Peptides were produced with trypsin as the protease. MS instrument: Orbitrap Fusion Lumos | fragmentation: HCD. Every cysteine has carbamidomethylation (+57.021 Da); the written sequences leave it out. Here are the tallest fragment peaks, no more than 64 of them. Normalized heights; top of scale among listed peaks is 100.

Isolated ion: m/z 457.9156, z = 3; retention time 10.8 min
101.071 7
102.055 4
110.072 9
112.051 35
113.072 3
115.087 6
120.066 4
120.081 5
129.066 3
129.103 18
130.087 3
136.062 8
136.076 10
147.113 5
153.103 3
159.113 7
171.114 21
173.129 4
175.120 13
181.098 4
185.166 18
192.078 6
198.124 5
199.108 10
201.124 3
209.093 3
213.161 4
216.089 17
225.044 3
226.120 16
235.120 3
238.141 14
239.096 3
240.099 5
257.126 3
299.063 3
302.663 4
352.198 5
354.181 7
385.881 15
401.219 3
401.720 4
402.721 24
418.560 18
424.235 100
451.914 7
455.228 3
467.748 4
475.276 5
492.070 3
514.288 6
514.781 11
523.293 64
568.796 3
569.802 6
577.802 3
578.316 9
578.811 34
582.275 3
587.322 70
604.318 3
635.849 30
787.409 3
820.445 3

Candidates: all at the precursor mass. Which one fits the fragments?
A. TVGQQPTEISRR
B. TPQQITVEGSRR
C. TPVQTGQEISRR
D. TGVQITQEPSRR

The peptide is TPQQITVEGSRR (B).

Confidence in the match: near certain
Labelled peaks: 101.07 [Imm-Q]; 102.06 [Imm-E]; 171.11 [a2+]; 173.13 [internal TV-CO]; 175.12 [y1+]; 181.10 [b2-H2O+]; 198.12 [internal PQ-CO]; 199.11 [b2+]; 201.12 [internal TV]; 226.12 [internal PQ]; 238.14 [y4++]; 257.13 [internal QQ]; 302.66 [y5++]; 352.20 [y6++]; 354.18 [internal PQQ]; 402.72 [y7++]; 424.24 [y11+++]; 451.91 [precursor-H2O+++]; 455.23 [b4+]; 475.28 [y4+]; 514.29 [y9-H2O++]; 514.78 [y9-NH3++]; 523.29 [y9++]; 578.32 [y10-H2O++]; 578.81 [y10-NH3++]; 587.32 [y10++]; 604.32 [y5+]; 635.85 [y11++]; 787.41 [y7-NH3+]